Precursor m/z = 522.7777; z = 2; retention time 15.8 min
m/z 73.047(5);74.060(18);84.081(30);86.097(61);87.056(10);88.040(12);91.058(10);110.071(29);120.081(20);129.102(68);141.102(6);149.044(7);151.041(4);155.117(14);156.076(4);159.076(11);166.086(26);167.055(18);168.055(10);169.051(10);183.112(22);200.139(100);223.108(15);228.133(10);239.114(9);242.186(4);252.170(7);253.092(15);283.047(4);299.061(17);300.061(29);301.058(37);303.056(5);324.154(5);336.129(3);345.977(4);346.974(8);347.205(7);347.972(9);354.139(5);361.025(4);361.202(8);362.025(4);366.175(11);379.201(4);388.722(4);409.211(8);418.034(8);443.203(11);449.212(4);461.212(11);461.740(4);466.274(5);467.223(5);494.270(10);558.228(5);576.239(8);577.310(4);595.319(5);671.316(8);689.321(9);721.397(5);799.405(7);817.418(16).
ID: NLKIDHTGF
Conf.: 0.99
Formula: C47H73N13O14
Explained intensity: 59%
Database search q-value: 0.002
What each peak is:
200.139,a2
86.097,imm. L/I
84.081,imm. K-NH3
110.071,imm. H
166.086,y1
120.081,imm. F
74.060,imm. T
817.418,y7
223.108,y2
253.092,DH internal
88.040,imm. D
443.203,y4-H2O
159.076,TG internal
366.175,IDH internal
461.212,y4
228.133,b2
494.270,KIDH internal
87.056,a1
689.321,y6
239.114,HT internal
361.202,b6++
671.316,y6-H2O
576.239,y5
409.211,y7++
799.405,y7-H2O
354.139,DHT internal
467.223,IDHT internal
721.397,b6
558.228,y5-H2O
324.154,y3
242.186,LK internal
336.129,DHT-H2O internal

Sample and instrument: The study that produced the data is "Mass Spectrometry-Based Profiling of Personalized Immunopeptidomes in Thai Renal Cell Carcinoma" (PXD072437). Derived from Homo sapiens. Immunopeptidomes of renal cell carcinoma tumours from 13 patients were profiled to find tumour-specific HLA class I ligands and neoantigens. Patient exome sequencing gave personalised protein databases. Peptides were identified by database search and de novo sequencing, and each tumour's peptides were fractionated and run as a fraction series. Recorded for this sample: material: kidney tumour tissue; clinical group: renal cell carcinoma; extract: HLA class I immunopeptides (W6/32 immunoprecipitation); fraction: 2. There was no protease digestion in this experiment. Mass spectrometer: Q Exactive HF.